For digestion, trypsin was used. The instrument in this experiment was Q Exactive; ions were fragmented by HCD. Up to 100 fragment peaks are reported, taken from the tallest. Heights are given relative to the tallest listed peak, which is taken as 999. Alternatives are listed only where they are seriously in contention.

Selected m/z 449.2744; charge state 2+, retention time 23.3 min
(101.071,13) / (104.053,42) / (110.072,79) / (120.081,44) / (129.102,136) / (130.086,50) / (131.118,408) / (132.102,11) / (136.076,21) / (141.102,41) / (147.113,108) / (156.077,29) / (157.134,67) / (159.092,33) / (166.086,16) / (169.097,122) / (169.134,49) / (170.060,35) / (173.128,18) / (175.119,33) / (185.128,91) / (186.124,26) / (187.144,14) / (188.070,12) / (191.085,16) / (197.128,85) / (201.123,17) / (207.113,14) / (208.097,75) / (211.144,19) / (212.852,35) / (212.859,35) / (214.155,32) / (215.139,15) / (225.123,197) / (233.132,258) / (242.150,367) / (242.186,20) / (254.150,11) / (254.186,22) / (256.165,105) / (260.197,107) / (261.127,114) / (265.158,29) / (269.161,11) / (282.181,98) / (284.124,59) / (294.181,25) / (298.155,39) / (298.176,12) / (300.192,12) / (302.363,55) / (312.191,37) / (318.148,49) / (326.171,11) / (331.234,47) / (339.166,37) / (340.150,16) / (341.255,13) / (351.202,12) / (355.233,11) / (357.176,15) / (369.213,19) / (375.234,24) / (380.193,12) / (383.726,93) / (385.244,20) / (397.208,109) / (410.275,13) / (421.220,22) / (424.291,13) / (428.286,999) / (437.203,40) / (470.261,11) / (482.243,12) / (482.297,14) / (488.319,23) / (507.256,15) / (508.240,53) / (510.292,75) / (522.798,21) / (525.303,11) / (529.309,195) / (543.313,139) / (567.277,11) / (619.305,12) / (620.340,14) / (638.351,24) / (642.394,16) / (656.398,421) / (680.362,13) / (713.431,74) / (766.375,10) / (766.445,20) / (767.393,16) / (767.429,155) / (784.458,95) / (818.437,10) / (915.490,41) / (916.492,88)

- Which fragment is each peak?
  imm(Q) = 101.071, y1-H2O = 129.102, y1-NH3 = 130.086, int. PA-CO = 141.102, y1 = 147.113, int. AI-CO = 157.134, int. PA = 169.097, int. AI = 185.128, a2 = 214.155, b2-NH3 = 225.123, b2 = 242.150, y2-H2O = 242.186, y2 = 260.197, int. PAI = 282.181, int. DPA = 284.124, int. IDP = 326.171, y3 = 331.234, b3 = 355.233, int. QID = 357.176, y7-H2O 2+ = 383.726, int. IDPA = 397.208, y4-H2O = 410.275, y4 = 428.286, b4 = 470.261, y5-H2O = 525.303, y5 = 543.313, b6-H2O = 620.340, b6 = 638.351, y6 = 656.398, y7-H2O = 766.445, y7-NH3 = 767.429, y7 = 784.458

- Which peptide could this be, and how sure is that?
  #1 LQIDPAIK, near certain

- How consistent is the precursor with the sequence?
  Taking 449.2738 as the calculated m/z, the error equals +1.3 ppm.

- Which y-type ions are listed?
  y1, y2, y3, y4, y5, y6 and y7.

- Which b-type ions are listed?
  b2, b3, b4 and b6.